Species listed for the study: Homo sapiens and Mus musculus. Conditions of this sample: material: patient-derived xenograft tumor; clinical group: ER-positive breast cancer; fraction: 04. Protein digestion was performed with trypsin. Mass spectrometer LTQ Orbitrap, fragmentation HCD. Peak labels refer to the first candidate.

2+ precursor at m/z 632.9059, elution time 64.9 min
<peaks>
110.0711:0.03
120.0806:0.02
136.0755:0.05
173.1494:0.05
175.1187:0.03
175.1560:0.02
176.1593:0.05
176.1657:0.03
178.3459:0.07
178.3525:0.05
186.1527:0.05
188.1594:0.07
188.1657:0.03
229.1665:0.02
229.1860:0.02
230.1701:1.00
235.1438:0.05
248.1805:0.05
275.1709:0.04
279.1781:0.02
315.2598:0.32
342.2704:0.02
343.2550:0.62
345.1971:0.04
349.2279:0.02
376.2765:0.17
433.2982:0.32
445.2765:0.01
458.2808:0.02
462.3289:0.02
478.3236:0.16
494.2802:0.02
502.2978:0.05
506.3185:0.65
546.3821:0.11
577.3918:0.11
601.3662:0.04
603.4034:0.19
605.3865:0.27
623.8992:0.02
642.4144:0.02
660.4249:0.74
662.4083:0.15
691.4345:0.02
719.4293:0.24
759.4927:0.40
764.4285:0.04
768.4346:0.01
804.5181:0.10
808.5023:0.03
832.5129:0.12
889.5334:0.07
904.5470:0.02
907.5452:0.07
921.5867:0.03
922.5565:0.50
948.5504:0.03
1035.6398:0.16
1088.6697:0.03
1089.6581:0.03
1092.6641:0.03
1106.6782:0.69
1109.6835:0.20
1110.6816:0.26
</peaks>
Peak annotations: 376.2765 y1 | 433.2982 y2 | 546.3821 y3 | 603.4034 y4 | 660.4249 y5 | 759.4927 y6 | 922.5565 y7 | 343.2550 b1 | 506.3185 b2 | 605.3865 b3 | 662.4083 b4 | 719.4293 b5 | 832.5129 b6 | 889.5334 b7 | 315.2598 a1 | 478.3236 a2 | 577.3918 a3 | 691.4345 a5 | 804.5181 a6 | 623.8992 p-H2O²⁺ | 136.0755 imm(Y) | 230.1701 cleaved tag
Leading candidate: [TMT6plex]-LYVGGLGK[TMT6plex] - 0.99
Modifications: a TMT 6/10/11-plex tag on the N-terminus and a TMT 6/10/11-plex tag on K8; Theoretical neutral mass: 1263.7957 Da; Mass error: +1.3 ppm; Bonds covered: 7 of 7; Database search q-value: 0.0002; Neutral mass: 1263.797 Da; Order not fixed by the main ion series: none